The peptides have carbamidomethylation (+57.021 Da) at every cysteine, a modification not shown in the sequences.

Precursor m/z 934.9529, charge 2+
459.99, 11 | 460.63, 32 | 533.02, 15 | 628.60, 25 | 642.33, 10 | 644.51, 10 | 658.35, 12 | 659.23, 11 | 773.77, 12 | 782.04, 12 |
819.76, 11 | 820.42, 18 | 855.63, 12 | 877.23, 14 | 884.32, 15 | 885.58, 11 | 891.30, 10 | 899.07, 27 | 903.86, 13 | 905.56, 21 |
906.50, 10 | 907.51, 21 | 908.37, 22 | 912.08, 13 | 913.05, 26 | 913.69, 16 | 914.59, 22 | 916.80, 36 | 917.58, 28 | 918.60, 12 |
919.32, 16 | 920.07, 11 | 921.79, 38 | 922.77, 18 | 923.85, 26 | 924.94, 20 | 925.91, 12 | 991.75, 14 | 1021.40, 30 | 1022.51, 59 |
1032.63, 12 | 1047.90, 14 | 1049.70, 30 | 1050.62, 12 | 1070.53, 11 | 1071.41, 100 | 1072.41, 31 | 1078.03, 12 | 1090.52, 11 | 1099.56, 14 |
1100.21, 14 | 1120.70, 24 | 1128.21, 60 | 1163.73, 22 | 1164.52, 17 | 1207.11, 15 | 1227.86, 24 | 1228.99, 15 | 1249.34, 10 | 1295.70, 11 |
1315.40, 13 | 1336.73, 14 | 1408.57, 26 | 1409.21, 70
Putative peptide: [Acetyl]-M[Oxidation]DDLSEANGSFAISLLK (0.99)
Mods: acetylation on the N-terminus and oxidation on M1 | Formula: C80H129N19O30S | Theoretical neutral mass: 1867.8873 Da | Error: +2.1 ppm | Explained intensity: 11% | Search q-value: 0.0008 | Protein: Serpin B8 (Serpinb8, O08800) | Residues: 1-17
Labelled peaks: 460.63 -> y4 | 644.51 -> y6 | 820.42 -> b7 | 1032.63 -> y10-NH3 | 1049.70 -> y10 | 1050.62 -> y10 M+1 | 1120.70 -> y11 | 1336.73 -> y13

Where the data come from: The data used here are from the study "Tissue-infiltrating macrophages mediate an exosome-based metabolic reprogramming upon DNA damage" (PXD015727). Sample: Mus musculus. Proteolysis: trypsin. Source instrument: LTQ Orbitrap. MS2 resolution: low (0.5 m/z tolerance).